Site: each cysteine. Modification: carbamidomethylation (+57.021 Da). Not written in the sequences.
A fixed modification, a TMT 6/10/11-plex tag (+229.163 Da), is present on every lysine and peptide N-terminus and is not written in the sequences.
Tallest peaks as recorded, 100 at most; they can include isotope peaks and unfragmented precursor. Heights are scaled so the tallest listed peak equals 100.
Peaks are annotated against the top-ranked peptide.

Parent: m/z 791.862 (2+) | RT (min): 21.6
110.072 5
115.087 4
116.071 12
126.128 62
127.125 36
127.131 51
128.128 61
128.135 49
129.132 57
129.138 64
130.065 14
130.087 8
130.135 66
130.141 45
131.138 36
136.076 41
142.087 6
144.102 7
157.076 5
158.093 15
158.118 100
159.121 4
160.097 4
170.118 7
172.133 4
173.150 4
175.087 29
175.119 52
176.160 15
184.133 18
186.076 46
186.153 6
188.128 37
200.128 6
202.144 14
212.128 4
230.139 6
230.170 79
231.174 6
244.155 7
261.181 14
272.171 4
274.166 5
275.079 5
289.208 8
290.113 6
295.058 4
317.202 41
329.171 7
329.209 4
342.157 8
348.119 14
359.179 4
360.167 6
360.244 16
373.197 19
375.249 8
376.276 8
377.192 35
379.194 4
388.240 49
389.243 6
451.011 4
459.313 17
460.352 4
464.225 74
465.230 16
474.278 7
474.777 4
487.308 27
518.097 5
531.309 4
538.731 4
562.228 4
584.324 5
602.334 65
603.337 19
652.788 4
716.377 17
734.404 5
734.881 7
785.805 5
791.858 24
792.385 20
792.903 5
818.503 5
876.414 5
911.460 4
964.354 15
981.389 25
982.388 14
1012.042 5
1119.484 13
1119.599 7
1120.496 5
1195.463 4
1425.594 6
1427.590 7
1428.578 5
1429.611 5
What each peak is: [(175.119, "y1 +R"), (377.192, "y2 +W[Oxidation]"), (464.225, "y3 +S"), (981.389, "y7"), (317.202, "b1 +S"), (388.240, "b2 +A"), (487.308, "b3 +V"), (602.334, "b4 +D"), (716.377, "b5 +N"), (876.414, "b6 +C"), (1119.484, "b8 +QD"), (158.093, "y1-NH3"), (360.167, "y2-NH3"), (562.228, "y4-NH3"), (964.354, "y7-NH3"), (584.324, "b4-H2O"), (289.208, "a1"), (360.244, "a2"), (459.313, "a3"), (791.858, "precursor²⁺"), (275.079, "internal-NC"), (290.113, "internal-SW[Oxidation]"), (230.170, "whole tag"), (126.128, "reporter ion"), (127.125, "reporter ion"), (127.131, "reporter ion"), (128.128, "reporter ion"), (128.135, "reporter ion"), (129.132, "reporter ion"), (129.138, "reporter ion"), (130.135, "reporter ion"), (130.141, "reporter ion"), (131.138, "reporter ion"), (231.174, "whole tag 13C"), (389.243, "b2 13C"), (465.230, "y3 13C"), (603.337, "b4 13C"), (982.388, "y7 13C"), (1120.496, "b8 13C")]
Best candidate: SAVDNCQDSW[Oxidation]R
Reliability: 90%
Mods: oxidation on W10
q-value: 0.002
Protein match: 6-phosphogluconate dehydrogenase, decarboxylating (Pgd, Q9DCD0)
Location: 397-407
Neutral mass: 1581.709 Da

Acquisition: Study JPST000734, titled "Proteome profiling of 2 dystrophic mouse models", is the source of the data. The sample was obtained from Mus musculus. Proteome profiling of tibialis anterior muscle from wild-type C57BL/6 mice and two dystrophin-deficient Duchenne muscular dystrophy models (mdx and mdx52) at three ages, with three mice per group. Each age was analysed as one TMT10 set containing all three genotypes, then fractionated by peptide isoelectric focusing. Recorded for this sample: strain: C57BL/6 background; material: tibialis anterior muscle; health: mixed: healthy and Duchenne muscular dystrophy models; time: 80 weeks of age; multiplexed genotypes: wild type, mdx, mdx52 (3 mice each); fraction: IEF fraction 25. Digest: trypsin. The peptide ions were fragmented by HCD; the mass spectrometer was Q Exactive.